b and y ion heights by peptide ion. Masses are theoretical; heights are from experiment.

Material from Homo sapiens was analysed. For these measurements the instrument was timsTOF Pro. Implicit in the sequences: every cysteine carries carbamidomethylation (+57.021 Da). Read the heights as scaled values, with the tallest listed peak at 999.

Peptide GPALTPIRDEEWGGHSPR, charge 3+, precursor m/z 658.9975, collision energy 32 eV
mass=226.119, height=416 (b3); mass=272.172, height=135 (y2); mass=339.203, height=118 (b4); mass=359.204, height=82 (y3); mass=398.696, height=224 (y7^2+);
mass=440.250, height=216 (b5); mass=496.263, height=188 (y4); mass=527.739, height=167 (y9^2+); mass=553.284, height=208 (y5); mass=590.304, height=281 (b11^2+);
mass=610.306, height=420 (y6); mass=650.387, height=126 (b7); mass=663.303, height=159 (y11^2+); mass=719.845, height=330 (y12^2+); mass=740.365, height=167 (b14^2+);
mass=768.371, height=999 (y13^2+); mass=796.385, height=228 (y7); mass=818.895, height=901 (y14^2+); mass=875.437, height=351 (y15^2+); mass=910.956, height=771 (y16^2+);
mass=921.515, height=118 (b9); mass=925.427, height=155 (y8); mass=1054.470, height=171 (y9); mass=1169.497, height=90 (y10); mass=1179.600, height=114 (b11)

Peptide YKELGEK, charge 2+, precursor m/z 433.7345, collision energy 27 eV
mass=333.177, height=999 (y3); mass=421.208, height=508 (b3); mass=446.261, height=491 (y4); mass=575.304, height=703 (y5); mass=703.398, height=372 (y6)

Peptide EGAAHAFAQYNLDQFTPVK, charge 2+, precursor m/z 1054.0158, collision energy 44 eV
mass=343.234, height=779 (y3); mass=444.282, height=675 (y4); mass=466.204, height=999 (b5); mass=537.242, height=532 (b6); mass=591.350, height=467 (y5);
mass=684.310, height=272 (b7); mass=719.409, height=350 (y6); mass=755.347, height=843 (b8); mass=883.406, height=130 (b9); mass=1046.469, height=623 (b10);
mass=1061.563, height=350 (y9); mass=1224.626, height=285 (y10); mass=1273.596, height=130 (b12)